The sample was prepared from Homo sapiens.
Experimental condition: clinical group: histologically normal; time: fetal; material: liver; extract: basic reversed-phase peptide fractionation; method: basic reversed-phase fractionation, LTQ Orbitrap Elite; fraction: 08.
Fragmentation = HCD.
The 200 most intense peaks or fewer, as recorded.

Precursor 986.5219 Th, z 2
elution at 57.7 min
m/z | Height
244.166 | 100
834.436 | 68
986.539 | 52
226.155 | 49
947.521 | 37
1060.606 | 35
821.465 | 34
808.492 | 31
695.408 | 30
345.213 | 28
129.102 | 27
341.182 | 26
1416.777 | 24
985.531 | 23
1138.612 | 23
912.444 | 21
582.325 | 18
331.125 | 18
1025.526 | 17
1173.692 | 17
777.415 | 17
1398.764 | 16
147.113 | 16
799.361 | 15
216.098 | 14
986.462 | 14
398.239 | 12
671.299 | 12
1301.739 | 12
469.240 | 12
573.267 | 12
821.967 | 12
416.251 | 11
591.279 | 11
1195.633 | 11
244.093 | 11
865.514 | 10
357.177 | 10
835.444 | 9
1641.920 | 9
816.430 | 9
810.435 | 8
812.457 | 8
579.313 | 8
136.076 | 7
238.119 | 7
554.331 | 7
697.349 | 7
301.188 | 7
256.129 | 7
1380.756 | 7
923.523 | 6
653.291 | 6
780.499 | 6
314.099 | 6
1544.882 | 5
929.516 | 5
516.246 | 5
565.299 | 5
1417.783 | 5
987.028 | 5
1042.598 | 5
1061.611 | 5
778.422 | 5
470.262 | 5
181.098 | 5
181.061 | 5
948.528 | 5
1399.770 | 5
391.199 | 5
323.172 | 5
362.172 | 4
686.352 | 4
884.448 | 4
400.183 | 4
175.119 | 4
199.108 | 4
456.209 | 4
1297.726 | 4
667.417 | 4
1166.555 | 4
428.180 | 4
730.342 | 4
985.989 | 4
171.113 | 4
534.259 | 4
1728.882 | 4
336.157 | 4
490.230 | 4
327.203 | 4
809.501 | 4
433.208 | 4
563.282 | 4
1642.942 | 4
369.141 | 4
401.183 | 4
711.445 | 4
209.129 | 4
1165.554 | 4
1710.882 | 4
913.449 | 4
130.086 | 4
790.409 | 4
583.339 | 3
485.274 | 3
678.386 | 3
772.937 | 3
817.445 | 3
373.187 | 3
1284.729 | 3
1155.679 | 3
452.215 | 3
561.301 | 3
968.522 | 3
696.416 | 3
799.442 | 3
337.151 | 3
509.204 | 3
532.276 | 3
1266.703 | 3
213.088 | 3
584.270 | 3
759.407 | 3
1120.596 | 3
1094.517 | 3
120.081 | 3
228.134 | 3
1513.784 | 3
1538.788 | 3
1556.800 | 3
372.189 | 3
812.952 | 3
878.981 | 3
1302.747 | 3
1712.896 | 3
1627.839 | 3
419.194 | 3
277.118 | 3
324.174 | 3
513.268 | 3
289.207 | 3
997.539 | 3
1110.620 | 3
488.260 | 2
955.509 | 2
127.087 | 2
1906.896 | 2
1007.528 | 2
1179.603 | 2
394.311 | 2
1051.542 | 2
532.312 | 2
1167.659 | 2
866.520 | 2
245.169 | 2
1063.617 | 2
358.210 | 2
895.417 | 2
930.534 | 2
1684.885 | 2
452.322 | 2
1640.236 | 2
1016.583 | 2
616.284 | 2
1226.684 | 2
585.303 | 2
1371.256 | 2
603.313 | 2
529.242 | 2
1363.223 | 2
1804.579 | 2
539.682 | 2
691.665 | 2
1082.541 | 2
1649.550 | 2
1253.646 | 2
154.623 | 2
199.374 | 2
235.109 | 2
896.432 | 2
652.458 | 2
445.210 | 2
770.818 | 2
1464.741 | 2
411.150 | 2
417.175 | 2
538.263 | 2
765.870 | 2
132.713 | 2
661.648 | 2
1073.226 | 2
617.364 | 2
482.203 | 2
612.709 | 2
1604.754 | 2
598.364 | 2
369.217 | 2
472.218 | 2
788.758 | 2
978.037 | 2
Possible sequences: {"SQDPKDQLLLGPTYATPK": "firm, 99%"}
Mods: none
Mass error: -1.0 ppm
Intensity explained: 69%
Source protein: Trifunctional enzyme subunit beta, mitochondrial (HADHB, P55084)
Protein positions: 344-361
Organism: Homo sapiens
Precursor neutral mass: 1971.029 Da
Residues the ladder does not order: S1-Q2, P12-T13
Marked peaks: 147.113 y1, 244.166 y2, 345.213 y3, 416.251 y4, 579.313 y5, 777.415 y7, 834.436 y8, 947.521 y9, 1060.606 y10, 1173.692 y11, 1301.739 y12, 1416.777 y13, 1544.882 y14, 772.937 y14^2, 1641.920 y15, 821.465 y15^2, 878.981 y16^2, 216.098 b2, 331.125 b3, 428.180 b4, 671.299 b6, 799.361 b7, 912.444 b8, 1025.526 b9, 513.268 b9^2, 1138.612 b10, 1195.633 b11, 1556.800 b14, 1627.839 b15, 1728.882 b16, 129.102 y1-H2O, 130.086 y1-NH3, 226.155 y2-H2O, 327.203 y3-H2O, 398.239 y4-H2O, 561.301 y5-H2O, 759.407 y7-H2O, 816.430 y8-H2O, 929.516 y9-H2O, 1042.598 y10-H2O, 1155.679 y11-H2O, 1284.729 y12-NH3, 1398.764 y13-H2O, 812.457 y15-H2O^2, 314.099 b3-NH3, 411.150 b4-NH3, 538.263 b5-H2O, 653.291 b6-H2O, 895.417 b8-NH3, 1120.596 b10-H2O, 1538.788 b14-H2O, 1710.882 b16-H2O, 400.183 a4, 884.448 a8, 997.539 a9, 1110.620 a10, 171.113 internal-LG, 181.098 internal-PT-H2O, 199.108 internal-PT, 213.088 internal-DP, 235.109 internal-YA, 238.119 internal-GPT-H2O, 244.093 internal-QD, 256.129 internal-GPT, 336.157 internal-TYA, 341.182 internal-DPK, 357.177 internal-DQL, 362.172 internal-PTY, 372.189 internal-KDQ, 419.194 internal-GPTY, 433.208 internal-PTYA, 456.209 internal-DPKD, 469.240 internal-QDPK, 470.262 internal-DQLL, 485.274 internal-KDQL, 534.259 internal-PTYAT, 582.325 internal-PKDQL, 695.408 internal-PKDQLL, 136.076 imm Y, 245.169 y2 isotope, 696.416 internal-PKDQLL isotope, 778.422 y7 isotope, 812.952 y15-H2O^2 isotope, 821.967 y15^2 isotope, 835.444 y8 isotope, 913.449 b8 isotope, 948.528 y9 isotope, 1061.611 y10 isotope, 1302.747 y12 isotope, 1399.770 y13-H2O isotope, 1417.783 y13 isotope